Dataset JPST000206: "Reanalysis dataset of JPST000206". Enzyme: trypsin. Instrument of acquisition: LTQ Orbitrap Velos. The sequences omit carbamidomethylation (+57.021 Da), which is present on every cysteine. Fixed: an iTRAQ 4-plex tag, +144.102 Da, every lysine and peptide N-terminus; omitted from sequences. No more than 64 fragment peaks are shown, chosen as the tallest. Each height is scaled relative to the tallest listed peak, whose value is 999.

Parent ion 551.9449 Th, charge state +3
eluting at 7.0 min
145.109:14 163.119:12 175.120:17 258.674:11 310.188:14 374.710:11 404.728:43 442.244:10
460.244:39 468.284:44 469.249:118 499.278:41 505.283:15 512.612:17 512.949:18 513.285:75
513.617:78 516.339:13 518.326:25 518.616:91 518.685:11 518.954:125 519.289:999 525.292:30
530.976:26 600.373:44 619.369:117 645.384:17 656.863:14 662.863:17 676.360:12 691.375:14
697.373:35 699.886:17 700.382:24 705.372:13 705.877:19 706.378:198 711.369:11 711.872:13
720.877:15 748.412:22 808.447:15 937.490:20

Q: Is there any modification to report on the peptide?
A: Yes. Modification(s): phosphorylation on S8.

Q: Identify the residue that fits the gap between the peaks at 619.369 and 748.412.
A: The gap equals 129.043 and corresponds to glutamate (E), which has a residue mass of 129.043.

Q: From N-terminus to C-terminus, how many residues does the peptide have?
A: Peptide length = 9 residues.

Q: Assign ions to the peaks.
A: 175.120: y1 | 619.369: b3 | 310.188: b3++ | 748.412: b4 | 374.710: b4++ | 656.863: b7++ | 516.339: y3-H3PO4 | 258.674: y3-H3PO4++ | 645.384: y4-H3PO4 | 808.447: y5-H3PO4 | 404.728: y5-H3PO4++ | 937.490: y6-H3PO4 | 469.249: y6-H3PO4++ | 662.863: y8-H3PO4++ | 691.375: b8-H3PO4++ | 519.289: precursor-H3PO4+++ | 145.109: whole tag

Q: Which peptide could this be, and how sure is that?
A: SKDEYEKS(ph)R
How sure: confident, 99%

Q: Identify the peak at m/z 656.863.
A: At m/z 656.863: b7++, corresponding to the first 7 residues (SKDEYEK), charge 2+.

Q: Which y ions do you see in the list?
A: y1.